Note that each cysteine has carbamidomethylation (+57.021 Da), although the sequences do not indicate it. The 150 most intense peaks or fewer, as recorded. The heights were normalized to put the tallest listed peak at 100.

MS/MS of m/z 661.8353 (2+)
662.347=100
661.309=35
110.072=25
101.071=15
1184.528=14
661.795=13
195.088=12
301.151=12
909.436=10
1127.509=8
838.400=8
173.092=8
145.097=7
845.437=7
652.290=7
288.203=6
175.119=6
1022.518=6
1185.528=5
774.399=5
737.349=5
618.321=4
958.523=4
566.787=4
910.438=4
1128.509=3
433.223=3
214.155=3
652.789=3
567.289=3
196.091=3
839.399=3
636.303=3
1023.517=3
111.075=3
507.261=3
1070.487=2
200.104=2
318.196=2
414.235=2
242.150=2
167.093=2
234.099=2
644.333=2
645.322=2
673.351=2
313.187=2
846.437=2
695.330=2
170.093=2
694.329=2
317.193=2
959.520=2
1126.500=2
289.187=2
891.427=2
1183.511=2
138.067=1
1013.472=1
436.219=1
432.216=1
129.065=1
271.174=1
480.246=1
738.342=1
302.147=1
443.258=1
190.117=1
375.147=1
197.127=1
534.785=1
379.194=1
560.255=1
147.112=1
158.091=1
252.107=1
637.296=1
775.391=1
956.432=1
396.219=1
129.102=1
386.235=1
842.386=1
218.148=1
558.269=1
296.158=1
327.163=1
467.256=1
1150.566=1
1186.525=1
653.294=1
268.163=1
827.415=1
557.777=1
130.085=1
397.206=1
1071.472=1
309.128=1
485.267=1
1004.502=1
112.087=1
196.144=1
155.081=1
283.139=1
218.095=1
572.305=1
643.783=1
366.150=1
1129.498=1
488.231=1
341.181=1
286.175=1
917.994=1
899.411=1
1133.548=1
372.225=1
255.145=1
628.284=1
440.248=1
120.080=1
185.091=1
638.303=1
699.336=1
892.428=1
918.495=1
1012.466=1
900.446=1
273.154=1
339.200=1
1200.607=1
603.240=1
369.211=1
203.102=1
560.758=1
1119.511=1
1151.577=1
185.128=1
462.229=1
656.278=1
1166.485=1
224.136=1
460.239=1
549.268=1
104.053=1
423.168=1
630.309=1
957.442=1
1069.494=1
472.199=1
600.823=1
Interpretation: TAQLATTEAM[+15.9949]AAK
Match probability: 99%
Mods: oxidation on M10
Molecular formula: C54H95N15O21S
Mass error: +1.0 ppm
Explained intensity: 30%
Cleavages seen: 11 of 12
From protein: Alkanesulfonate monooxygenase (FMNH2-dependent aliphatic sulfonate monooxygenase 1) (FRAAL3305, Q0RKK9)
Protein positions: 216-228
Protein's organism: Frankia alni
Observed mass: 1321.656 Da
Order taken from the database: T1-A2
Matched peaks:
mz,ion
101.071,Q immonium
104.053,M immonium
129.102,y1-H2O
130.085,y1-NH3
145.097,a2
147.112,y1
155.081,b2-H2O
173.092,b2
218.148,y2
268.163,int LAT-H2O
271.174,y3-H2O
273.154,a3
283.139,b3-H2O
286.175,int LAT
289.187,y3
301.151,b3
313.187,int AQL
372.225,y4-CH4SO
396.219,b4-H2O
397.206,b4-NH3
414.235,b4
436.219,y4
443.258,y5-CH4SO
467.256,b5-H2O
485.267,b5
507.261,y5
566.787,y11-H2O 2+
567.289,y11-H2O 2+ M+1
572.305,y6-CH4SO
636.303,y6
673.351,y7-CH4SO
737.349,y7
774.399,y8-CH4SO
838.400,y8
839.399,y8 M+1
845.437,y9-CH4SO
846.437,y9-CH4SO M+1
891.427,y9-H2O
892.428,y9-H2O M+1
909.436,y9
910.438,y9 M+1
958.523,y10-CH4SO
959.520,y10-CH4SO M+1
1004.502,y10-H2O
1022.518,y10
1023.517,y10 M+1
1133.548,y11-NH3
1150.566,y11
1151.577,y11 M+1
Probably mixed in: HGGGGGGFGGGGFGSR (2+), giving y1 175.119, b2 195.088, b3 252.107, b4 309.128, b5 366.150, y8 694.329, y14 1126.500

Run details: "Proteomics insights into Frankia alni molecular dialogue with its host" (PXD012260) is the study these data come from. Source organism: Frankia alni ACN14a. Sample details: strain: ACN14a. The digesting enzyme was trypsin. The measurements were made on Q Exactive.